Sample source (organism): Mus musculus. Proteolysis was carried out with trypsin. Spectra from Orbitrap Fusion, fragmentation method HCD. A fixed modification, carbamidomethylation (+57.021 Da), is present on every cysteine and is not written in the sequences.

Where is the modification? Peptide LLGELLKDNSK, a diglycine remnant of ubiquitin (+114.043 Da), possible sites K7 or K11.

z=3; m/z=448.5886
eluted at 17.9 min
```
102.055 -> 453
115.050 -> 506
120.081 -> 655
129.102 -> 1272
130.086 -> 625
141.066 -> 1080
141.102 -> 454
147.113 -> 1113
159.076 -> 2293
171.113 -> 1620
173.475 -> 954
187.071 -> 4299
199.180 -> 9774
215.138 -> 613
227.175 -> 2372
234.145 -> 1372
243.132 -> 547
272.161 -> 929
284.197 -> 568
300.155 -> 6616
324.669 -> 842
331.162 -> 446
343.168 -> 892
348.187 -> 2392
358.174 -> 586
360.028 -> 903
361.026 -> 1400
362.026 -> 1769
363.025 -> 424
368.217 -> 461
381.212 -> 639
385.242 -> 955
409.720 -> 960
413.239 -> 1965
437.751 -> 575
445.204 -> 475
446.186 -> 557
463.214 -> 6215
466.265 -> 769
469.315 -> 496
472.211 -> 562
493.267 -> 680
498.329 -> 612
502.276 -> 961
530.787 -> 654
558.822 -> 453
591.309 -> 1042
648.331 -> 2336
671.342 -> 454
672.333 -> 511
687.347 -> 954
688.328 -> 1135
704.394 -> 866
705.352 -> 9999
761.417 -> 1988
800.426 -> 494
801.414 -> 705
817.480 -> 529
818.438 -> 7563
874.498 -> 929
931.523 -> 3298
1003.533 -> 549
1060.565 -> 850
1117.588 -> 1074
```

The site of modification is K7; the peptide is LLGELLK(+114.04)DNSK. There is a fit between y1 at 147.113, y2 at 234.145 and y4 at 463.214 and K7, and none between y1 at 147.113, y2 at 234.145 and y4 at 463.214 and K11.

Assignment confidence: 0.99
What each peak is: 147.113 [y1], 234.145 [y2], 348.187 [y3], 463.214 [y4], 705.352 [y5], 818.438 [y6], 409.720 [y6 2+], 931.523 [y7], 466.265 [y7 2+], 1060.565 [y8], 530.787 [y8 2+], 1117.588 [y9], 227.175 [b2], 284.197 [b3], 413.239 [b4], 129.102 [y1-H2O], 130.086 [y1-NH3], 331.162 [y3-NH3], 445.204 [y4-H2O], 446.186 [y4-NH3], 687.347 [y5-H2O], 688.328 [y5-NH3], 800.426 [y6-H2O], 801.414 [y6-NH3], 199.180 [a2], 385.242 [a4], 159.076 [internal GE-CO], 171.113 [internal LG], 187.071 [internal GE], 215.138 [internal EL-CO], 243.132 [internal EL], 300.155 [internal LGE], 358.174 [internal K(+114.04)D], 469.315 [internal LLK(+114.04)], 472.211 [internal K(+114.04)DN], 102.055 [E immonium]